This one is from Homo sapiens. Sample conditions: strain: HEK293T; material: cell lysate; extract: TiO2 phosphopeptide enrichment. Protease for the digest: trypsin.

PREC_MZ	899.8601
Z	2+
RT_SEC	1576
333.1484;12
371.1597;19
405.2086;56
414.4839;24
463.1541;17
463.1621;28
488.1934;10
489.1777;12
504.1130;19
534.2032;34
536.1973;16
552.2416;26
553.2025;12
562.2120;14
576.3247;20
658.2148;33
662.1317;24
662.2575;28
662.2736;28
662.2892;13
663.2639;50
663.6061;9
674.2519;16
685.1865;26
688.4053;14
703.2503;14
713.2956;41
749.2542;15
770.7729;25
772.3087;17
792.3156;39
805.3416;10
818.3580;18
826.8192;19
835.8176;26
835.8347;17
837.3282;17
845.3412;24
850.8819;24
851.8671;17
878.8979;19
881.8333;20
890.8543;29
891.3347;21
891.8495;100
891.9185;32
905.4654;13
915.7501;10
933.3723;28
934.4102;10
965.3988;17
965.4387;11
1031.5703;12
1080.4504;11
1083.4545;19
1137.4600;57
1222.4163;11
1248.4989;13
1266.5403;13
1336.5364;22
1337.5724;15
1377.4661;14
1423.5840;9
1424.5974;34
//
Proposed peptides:
* GASC(+57.02)SAQGFDY(+79.97)GLGNSK - confident, 99%
PTMs: carbamidomethylation on C4 and phosphorylation on Y11 | Precursor mass error: +1.5 ppm | Intensity explained: 33%
Fragment assignments: 405.2086: y4; 463.1621: b5; 534.2032: b6; 662.2575: b7; 792.3156: y14++; 818.3580: y7; 826.8192: y15-H2O++; 835.8347: y15++; 850.8819: p-H3PO4++; 890.8543: p-H2O++; 891.3347: p-NH3++; 933.3723: y8; 1080.4504: y9; 1137.4600: y10; 1248.4989: y11-NH3; 1336.5364: y12; 1377.4661: b13-NH3; 1423.5840: y13